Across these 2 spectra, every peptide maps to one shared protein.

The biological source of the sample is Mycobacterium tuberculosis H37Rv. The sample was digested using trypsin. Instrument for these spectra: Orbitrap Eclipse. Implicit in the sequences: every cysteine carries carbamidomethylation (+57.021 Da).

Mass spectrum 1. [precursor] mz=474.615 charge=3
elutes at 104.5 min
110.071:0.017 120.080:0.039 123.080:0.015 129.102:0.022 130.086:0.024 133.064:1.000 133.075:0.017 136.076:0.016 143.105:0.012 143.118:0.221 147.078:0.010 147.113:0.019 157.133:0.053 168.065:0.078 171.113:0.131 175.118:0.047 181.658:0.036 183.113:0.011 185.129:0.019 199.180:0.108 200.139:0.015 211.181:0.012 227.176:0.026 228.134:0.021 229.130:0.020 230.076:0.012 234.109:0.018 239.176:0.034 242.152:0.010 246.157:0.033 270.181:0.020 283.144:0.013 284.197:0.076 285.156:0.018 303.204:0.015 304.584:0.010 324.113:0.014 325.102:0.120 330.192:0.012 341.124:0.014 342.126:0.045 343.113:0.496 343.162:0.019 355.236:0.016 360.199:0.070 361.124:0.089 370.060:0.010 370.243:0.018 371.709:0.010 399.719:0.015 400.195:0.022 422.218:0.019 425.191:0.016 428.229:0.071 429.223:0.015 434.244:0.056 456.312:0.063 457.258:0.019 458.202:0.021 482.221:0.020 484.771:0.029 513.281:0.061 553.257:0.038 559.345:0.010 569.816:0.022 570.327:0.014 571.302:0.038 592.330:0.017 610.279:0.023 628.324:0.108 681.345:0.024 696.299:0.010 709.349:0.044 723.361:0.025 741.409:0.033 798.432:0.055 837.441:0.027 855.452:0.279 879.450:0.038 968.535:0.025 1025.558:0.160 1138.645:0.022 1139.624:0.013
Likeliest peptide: VAIIGLGGLGHMGVK
ID confidence: 99%
Identified fragments: imm. H 110.07, y1-H2O 129.10, y1-NH3 130.09, a2 143.12, y1 147.11, b2 171.11, internal GLG 228.13, b3 284.20, internal GLGG 285.16, y3 303.20, internal AIIG 355.24, y8²⁺ 399.72, y9²⁺ 428.23, y4 434.24, y10²⁺ 484.77, y11²⁺ 513.28, y5 571.30, y6 628.32, y7 741.41, y8 798.43, y9 855.45, y10 968.54, y11 1025.56, y12 1138.65

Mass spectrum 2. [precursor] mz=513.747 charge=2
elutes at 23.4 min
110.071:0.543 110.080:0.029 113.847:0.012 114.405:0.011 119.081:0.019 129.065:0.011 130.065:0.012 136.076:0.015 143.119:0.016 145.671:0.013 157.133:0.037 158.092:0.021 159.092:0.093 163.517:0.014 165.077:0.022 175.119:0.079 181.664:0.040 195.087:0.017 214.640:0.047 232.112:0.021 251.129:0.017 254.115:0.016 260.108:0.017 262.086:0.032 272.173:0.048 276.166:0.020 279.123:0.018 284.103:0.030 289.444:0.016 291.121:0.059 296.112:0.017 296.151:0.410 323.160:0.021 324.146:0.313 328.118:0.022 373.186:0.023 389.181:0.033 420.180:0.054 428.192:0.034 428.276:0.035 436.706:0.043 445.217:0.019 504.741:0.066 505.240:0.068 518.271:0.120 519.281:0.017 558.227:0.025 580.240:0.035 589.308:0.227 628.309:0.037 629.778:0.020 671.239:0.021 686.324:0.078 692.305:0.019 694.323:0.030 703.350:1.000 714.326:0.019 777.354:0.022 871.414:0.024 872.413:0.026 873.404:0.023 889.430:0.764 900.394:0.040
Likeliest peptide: HWNAGANTR
ID confidence: 99%
Identified fragments: imm. H 110.07, internal AG 129.07, y1-NH3 158.09, imm. W 159.09, y1 175.12, y5-NH3²⁺ 251.13, y2 276.17, a2 296.15, b2 324.15, y3-NH3 373.19, b3-H2O 420.18, y8-NH3²⁺ 436.71, y8²⁺ 445.22, precursor-H2O²⁺ 504.74, precursor-NH3²⁺ 505.24, y5 518.27, y6 589.31, y7-NH3 686.32, y7 703.35, y8-H2O 871.41, y8-NH3 872.41, y8 889.43

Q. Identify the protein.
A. NADP-dependent alcohol dehydrogenase C (adhC, P9WQC5).

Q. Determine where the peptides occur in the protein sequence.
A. HWNAGANTR (169-177), VAIIGLGGLGHMGVK (178-192).

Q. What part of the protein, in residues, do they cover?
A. Sequence coverage is 7% (24 of 346 residues).